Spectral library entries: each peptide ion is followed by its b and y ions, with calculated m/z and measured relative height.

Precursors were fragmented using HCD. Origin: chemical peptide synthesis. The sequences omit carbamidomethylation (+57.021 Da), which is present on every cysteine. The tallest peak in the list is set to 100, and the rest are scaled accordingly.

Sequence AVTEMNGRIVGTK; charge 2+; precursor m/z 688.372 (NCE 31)
147.1128=20 y(1),
171.1128=32 b(2),
248.1605=9 y(2),
272.1605=15 b(3),
305.1819=29 y(3),
401.2031=10 b(4),
404.2504=9 y(4),
488.2738=9 y(9)++,
517.3344=1 y(5),
552.7952=11 y(10)++,
603.3190=100 y(11)++,
652.8532=13 y(12)++,
673.4355=1 y(6),
730.4570=13 y(7),
844.4999=29 y(8),
859.4091=7 b(8),
972.4931=9 b(9),
975.5404=30 y(9),
1071.5615=22 b(10),
1104.5830=22 y(10),
1128.5830=9 b(11),
1205.6307=40 y(11),
1229.6307=8 b(12)

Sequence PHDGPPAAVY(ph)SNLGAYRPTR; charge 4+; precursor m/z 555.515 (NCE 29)
175.1190=3 y(1),
252.6137=5 b(5)++,
301.1401=16 b(6)++,
336.6586=10 b(7)++,
372.1772=4 b(8)++,
407.1674=4 b(4),
410.7249=10 y(7)++,
467.2669=4 y(8)++,
492.9047=49 y(12)+++,
504.2201=14 b(5),
516.5837=24 y(13)+++,
524.2883=9 y(9)++,
567.8044=34 y(10)++,
672.3100=30 b(7),
689.3192=100 y(11)++,
738.8534=40 y(12)++,
743.3471=32 b(8),
774.3719=28 y(13)++,
809.8905=16 y(14)++,
842.4155=3 b(9),
858.4169=3 y(15)++

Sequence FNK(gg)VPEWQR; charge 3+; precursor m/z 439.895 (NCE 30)
175.1190=10 y(1),
245.1321=1 y(3)++,
252.6319=8 b(3)++,
262.1186=15 b(2),
303.1775=10 y(2),
358.1797=30 y(5)++,
489.2568=48 y(3),
504.2565=29 b(3),
603.3250=9 b(4),
618.2994=31 y(4),
715.3522=100 y(5),
814.4206=4 y(6)

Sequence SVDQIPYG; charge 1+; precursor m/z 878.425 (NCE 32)
187.1077=78 b(2),
239.1026=20 y(2),
302.1347=34 b(3),
336.1554=97 y(3),
430.1932=100 b(4),
449.2395=8 y(4),
543.2773=24 b(5)

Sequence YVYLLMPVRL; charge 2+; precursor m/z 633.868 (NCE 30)
132.1019=13 y(1),
263.1390=75 b(2),
288.2030=3 y(2),
426.2024=49 b(3),
484.3242=69 y(4),
502.8017=2 y(8)++,
539.2864=12 b(4),
568.3203=2 b(9)++,
615.3647=90 y(5),
652.3705=4 b(5),
728.4487=100 y(6),
841.5328=49 y(7),
1004.5961=98 y(8),
1103.6646=5 y(9)

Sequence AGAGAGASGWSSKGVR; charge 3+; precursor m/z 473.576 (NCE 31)
129.0659=47 b(2),
175.1190=11 y(1),
200.1030=15 b(3),
257.1244=19 b(4),
317.1876=3 y(6)++,
328.1616=7 b(5),
331.2088=11 y(3),
385.1830=1 b(6),
410.2272=7 y(7)++,
438.7379=19 y(8)++,
459.3038=5 y(4),
482.2540=52 y(9)++,
517.7725=26 y(10)++,
546.2833=100 y(11)++,
581.8018=36 y(12)++,
610.3126=76 y(13)++,
633.3679=42 y(6),
645.8311=15 y(14)++,
674.3419=18 y(15)++,
819.4471=13 y(7),
876.4686=25 y(8),
963.5007=26 y(9),
1034.5377=4 y(10),
1091.5592=6 y(11)

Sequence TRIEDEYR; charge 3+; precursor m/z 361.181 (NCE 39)
175.1190=69 y(1),
258.1561=100 b(2),
338.1823=81 y(2),
371.2401=19 b(3),
467.2249=21 y(3),
500.2827=12 b(4),
582.2518=10 y(4),
615.3097=10 b(5),
711.2944=1 y(5)

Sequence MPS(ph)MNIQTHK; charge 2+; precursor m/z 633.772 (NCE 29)
147.1128=30 y(1),
229.1005=37 b(2),
284.1717=38 y(2),
370.7061=6 y(6)++,
385.2194=46 y(3),
396.0989=18 b(3),
513.2780=40 y(4),
568.2520=100 y(9)++,
626.3621=38 y(5),
641.1823=13 b(5),
740.4050=53 y(6),
754.2664=8 b(6),
871.4454=51 y(7),
882.3250=7 b(7),
1038.4438=40 y(8),
1135.4966=8 y(9)

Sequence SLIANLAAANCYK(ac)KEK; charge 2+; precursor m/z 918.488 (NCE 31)
147.1128=4 y(1),
201.1234=44 b(2),
314.2074=38 b(3),
385.2445=14 b(4),
404.2504=10 y(3),
499.2875=12 b(5),
574.3559=9 y(4),
612.3715=16 b(6),
726.3692=8 y(12)++,
737.4192=22 y(5),
761.8878=20 y(13)++,
818.4298=15 y(14)++,
897.4499=11 y(6),
1011.4928=19 y(7),
1082.5299=48 y(8),
1153.5670=66 y(9),
1224.6041=100 y(10),
1337.6882=25 y(11),
1451.7311=27 y(12),
1522.7682=21 y(13),
1635.8523=3 y(14)